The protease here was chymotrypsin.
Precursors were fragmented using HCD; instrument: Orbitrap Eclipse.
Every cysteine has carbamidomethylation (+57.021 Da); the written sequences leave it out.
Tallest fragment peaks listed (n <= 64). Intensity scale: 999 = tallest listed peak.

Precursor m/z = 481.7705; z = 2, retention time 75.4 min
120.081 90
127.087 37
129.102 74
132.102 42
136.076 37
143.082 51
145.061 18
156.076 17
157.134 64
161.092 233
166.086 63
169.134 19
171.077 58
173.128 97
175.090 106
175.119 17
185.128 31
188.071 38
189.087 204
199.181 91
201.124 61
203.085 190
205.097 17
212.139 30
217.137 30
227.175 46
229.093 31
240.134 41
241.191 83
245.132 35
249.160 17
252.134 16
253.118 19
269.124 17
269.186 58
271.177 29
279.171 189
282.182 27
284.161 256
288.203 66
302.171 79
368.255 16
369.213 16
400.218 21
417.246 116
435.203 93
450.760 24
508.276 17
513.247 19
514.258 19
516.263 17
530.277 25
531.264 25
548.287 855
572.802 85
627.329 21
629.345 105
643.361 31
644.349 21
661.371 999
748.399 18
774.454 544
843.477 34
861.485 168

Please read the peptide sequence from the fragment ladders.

The precursor m/z of 481.7705 at charge 2+ translates to a neutral mass of 961.526 Da.

From the C-terminus, the y series, with water plus one proton (19.018) as its origin:
y1 132.102: +113.084 = L/I
y2 288.203: +156.101 = R
y3 417.246: +129.043 = E
y4 548.287: +131.041 = M
y5 661.371: +113.084 = L/I
y6 774.454: +113.083 = L/I
y7 861.485: +87.031 = S
Taking the last y ion from MH+ leaves 101.05 = T

The b ions, taken from the N-terminus, build up from a proton (1.007):
b2 189.087: +188.080 = a gap consistent with G + M, or S + T
b3 302.171: +113.084 = L/I

Answer: the peptide is TSLLMERL, with calculated mass 961.527 Da. Telling L from I takes more than these masses.

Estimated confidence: 99%
Peaks accounted for: y1 = 132.102 | y2 = 288.203 | y3 = 417.246 | y4 = 548.287 | y5 = 661.371 | y6 = 774.454 | y7 = 861.485 | b2 = 189.087 | b3 = 302.171 | y2-NH3 = 271.177 | y3-NH3 = 400.218 | y4-H2O = 530.277 | y4-NH3 = 531.264 | y5-H2O = 643.361 | y5-NH3 = 644.349 | y7-H2O = 843.477 | b2-H2O = 171.077 | b3-H2O = 284.161 | a2 = 161.092 | int. SL-CO = 173.128 | int. LL-CO = 199.181 | int. SL = 201.124 | int. LM-CO = 217.137 | int. LL = 227.175 | int. LM = 245.132